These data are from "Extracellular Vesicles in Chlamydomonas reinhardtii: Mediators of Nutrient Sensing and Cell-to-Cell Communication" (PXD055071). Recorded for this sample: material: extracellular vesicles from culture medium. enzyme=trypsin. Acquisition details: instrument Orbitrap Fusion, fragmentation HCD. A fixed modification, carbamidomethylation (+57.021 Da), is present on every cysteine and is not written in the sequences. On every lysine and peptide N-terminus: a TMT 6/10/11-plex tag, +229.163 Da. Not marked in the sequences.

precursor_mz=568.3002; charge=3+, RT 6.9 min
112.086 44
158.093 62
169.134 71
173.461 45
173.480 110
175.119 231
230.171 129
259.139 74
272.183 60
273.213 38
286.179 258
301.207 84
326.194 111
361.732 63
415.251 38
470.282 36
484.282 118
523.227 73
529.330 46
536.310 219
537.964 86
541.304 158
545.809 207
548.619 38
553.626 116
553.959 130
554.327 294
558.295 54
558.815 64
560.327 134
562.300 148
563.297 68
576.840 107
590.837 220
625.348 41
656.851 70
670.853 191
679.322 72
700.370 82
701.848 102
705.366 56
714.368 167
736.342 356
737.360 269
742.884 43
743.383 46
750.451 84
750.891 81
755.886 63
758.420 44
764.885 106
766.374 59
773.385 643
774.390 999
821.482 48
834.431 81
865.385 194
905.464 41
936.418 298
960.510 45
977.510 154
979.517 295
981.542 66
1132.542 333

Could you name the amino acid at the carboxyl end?
R = arginine.

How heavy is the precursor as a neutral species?
1701.879 Da = 3 × (m/z − 1.00728).

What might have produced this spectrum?
AGGRPVAEGGVCSTR
ID confidence: 99%

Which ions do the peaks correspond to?
112.086 imm R-NH3, 158.093 y1-NH3, 175.119 y1, 230.171 cleaved tag, 259.139 y2-NH3, 273.213 a1, 286.179 b4^2, 301.207 b1, 326.194 b5-NH3^2, 415.251 b3, 484.282 b8^2, 523.227 y4, 541.304 b10^2, 554.327 b4-NH3, 562.300 precursor-H2O^3, 590.837 b11^2, 670.853 b12^2, 679.322 y6, 701.848 y14^2, 705.366 b13-H2O^2, 714.368 b13^2, 736.342 y7, 750.451 b6-NH3, 755.886 b14-H2O^2, 764.885 b14^2, 821.482 b7-NH3, 865.385 y8, 936.418 y9, 1132.542 y11

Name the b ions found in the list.
b1, b3, b4, b8, b10, b11, b12, b13 and b14.

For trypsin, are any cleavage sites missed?
None present.

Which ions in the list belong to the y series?
y1, y4, y6, y7, y8, y9, y11 and y14.